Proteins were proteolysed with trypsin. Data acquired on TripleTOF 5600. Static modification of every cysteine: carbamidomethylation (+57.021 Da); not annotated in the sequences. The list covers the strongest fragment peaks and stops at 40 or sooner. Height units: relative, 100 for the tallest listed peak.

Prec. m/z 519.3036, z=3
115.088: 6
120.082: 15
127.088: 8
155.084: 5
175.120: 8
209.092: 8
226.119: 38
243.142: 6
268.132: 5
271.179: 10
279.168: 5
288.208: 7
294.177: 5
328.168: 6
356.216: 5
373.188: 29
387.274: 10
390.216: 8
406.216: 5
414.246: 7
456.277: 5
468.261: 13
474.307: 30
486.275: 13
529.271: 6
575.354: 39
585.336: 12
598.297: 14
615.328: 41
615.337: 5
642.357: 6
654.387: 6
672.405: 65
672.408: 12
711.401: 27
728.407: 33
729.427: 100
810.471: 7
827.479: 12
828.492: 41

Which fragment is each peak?
imm. F at 120.082 | internal GP-CO at 127.088 | internal GP at 155.084 | y1 at 175.120 | b2-NH3 at 226.119 | b2 at 243.142 | y2-NH3 at 271.179 | y2 at 288.208 | y7-H2O^2 at 356.216 | internal PQF at 373.188 | y3 at 387.274 | b7^2 at 414.246 | b4 at 468.261 | y4 at 474.307 | internal PQFL at 486.275 | y5 at 575.354 | b5-NH3 at 598.297 | b5 at 615.328 | y6-H2O at 654.387 | y6 at 672.405 | b6 at 728.407 | y7 at 729.427 | b7 at 827.479 | y8 at 828.492

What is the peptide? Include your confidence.
  NKPQFLVGPTSVLR (high, 99%)